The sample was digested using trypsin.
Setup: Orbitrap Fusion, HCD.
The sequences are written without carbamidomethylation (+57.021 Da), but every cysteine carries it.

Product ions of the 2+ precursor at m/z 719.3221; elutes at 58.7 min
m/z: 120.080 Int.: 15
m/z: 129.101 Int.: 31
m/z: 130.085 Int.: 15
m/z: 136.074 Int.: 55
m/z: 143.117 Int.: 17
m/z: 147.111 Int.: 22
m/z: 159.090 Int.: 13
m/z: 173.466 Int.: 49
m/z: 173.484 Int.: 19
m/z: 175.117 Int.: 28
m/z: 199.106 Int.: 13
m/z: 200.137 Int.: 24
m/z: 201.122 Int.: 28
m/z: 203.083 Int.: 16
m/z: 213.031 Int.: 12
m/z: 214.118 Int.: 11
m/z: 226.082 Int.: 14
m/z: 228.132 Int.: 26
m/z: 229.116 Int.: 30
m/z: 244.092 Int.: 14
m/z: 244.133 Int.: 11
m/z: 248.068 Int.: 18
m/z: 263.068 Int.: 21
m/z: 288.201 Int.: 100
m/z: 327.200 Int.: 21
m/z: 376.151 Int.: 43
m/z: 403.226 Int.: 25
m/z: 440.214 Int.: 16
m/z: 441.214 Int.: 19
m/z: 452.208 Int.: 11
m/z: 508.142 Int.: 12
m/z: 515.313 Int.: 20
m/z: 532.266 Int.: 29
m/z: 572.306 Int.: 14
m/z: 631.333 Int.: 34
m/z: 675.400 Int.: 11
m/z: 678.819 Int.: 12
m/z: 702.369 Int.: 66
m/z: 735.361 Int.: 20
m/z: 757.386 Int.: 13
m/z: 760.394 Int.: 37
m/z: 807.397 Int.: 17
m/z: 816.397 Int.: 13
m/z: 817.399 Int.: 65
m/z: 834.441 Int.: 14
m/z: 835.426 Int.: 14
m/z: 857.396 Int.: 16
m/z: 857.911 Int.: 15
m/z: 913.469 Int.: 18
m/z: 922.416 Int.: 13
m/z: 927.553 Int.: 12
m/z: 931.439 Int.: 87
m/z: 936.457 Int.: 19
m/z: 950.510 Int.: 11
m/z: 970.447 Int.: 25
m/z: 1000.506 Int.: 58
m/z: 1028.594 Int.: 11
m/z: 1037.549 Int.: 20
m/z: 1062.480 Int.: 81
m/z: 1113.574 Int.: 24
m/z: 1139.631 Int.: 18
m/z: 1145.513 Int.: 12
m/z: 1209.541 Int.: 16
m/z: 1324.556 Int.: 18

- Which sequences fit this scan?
    IDM[Oxidation]MNDAVEDLR, 99%

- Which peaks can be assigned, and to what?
  175.117 (y1), 201.122 (a2), 229.116 (b2), 263.068 (int(DM[Oxidation])), 288.201 (y2), 376.151 (b3), 403.226 (y3), 532.266 (y4), 631.333 (y5), 702.369 (y6), 817.399 (y7), 931.439 (y8), 1062.480 (y9), 1145.513 (y10-CH4SO), 1324.556 (y11)

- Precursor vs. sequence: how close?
  By calculation the m/z is 719.3211, which means an error of +1.4 ppm.

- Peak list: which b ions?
  b2 and b3.

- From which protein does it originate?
  Glutathione S-transferase (ROHU_018954, A0A498NEU1), residues 98 to 109; the same sequence is also encoded elsewhere (other genes: 1).